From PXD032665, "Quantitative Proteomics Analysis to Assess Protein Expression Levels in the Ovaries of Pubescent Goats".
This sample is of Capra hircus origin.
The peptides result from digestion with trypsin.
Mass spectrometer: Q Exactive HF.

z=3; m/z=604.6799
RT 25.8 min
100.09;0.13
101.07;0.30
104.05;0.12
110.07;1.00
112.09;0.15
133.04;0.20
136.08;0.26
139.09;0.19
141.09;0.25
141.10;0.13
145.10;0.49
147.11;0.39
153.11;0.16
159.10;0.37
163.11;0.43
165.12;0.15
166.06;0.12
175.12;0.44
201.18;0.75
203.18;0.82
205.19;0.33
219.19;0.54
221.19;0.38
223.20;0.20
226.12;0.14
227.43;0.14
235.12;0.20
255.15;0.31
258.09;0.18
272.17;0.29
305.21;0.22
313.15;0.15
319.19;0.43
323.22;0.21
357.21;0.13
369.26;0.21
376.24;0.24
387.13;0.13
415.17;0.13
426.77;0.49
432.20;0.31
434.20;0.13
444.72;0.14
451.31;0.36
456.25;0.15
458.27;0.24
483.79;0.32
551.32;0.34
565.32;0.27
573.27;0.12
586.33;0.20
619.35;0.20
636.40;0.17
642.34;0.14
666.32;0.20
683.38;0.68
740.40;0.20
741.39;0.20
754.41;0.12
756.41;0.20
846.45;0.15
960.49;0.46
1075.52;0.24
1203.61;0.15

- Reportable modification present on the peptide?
  Yes, the peptide has an iTRAQ 8-plex tag on the N-terminus and an iTRAQ 8-plex tag on K1.

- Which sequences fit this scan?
  [iTRAQ8plex]-K[iTRAQ8plex]DNYPQSVPR
Match confidence: 0.99

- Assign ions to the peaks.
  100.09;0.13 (?)
101.07;0.30 (Imm-Q)
104.05;0.12 (?)
110.07;1.00 (?)
112.09;0.15 (Imm-R-NH3)
133.04;0.20 (?)
136.08;0.26 (Imm-Y)
139.09;0.19 (?)
141.09;0.25 (?)
141.10;0.13 (?)
145.10;0.49 (?)
147.11;0.39 (?)
153.11;0.16 (?)
159.10;0.37 (?)
163.11;0.43 (?)
165.12;0.15 (?)
166.06;0.12 (?)
175.12;0.44 (y1)
201.18;0.75 (?)
203.18;0.82 (?)
205.19;0.33 (?)
219.19;0.54 (?)
221.19;0.38 (?)
223.20;0.20 (?)
226.12;0.14 (?)
227.43;0.14 (?)
235.12;0.20 (?)
255.15;0.31 (y2-NH3)
258.09;0.18 (?)
272.17;0.29 (y2)
305.21;0.22 (?)
313.15;0.15 (int(PQS))
319.19;0.43 (?)
323.22;0.21 (?)
357.21;0.13 (?)
369.26;0.21 (b1++)
376.24;0.24 (?)
387.13;0.13 (?)
415.17;0.13 (?)
426.77;0.49 (b2++)
432.20;0.31 (?)
434.20;0.13 (?)
444.72;0.14 (?)
451.31;0.36 (?)
456.25;0.15 (?)
458.27;0.24 (y4)
483.79;0.32 (b3++)
551.32;0.34 (?)
565.32;0.27 (b4++)
573.27;0.12 (?)
586.33;0.20 (y5)
619.35;0.20 (?)
636.40;0.17 (?)
642.34;0.14 (?)
666.32;0.20 (?)
683.38;0.68 (y6)
740.40;0.20 (?)
741.39;0.20 (?)
754.41;0.12 (?)
756.41;0.20 (?)
846.45;0.15 (y7)
960.49;0.46 (y8)
1075.52;0.24 (y9)
1203.61;0.15 (?)
Probably mixed in: [iTRAQ8plex]-AWGHPC[Carbamidomethyl]EM[Oxidation]C[Carbamidomethyl]PAQPHPC[Carbamidomethyl]R (4+), giving y3 432.20, b3 619.35, y5 666.32, b4 756.41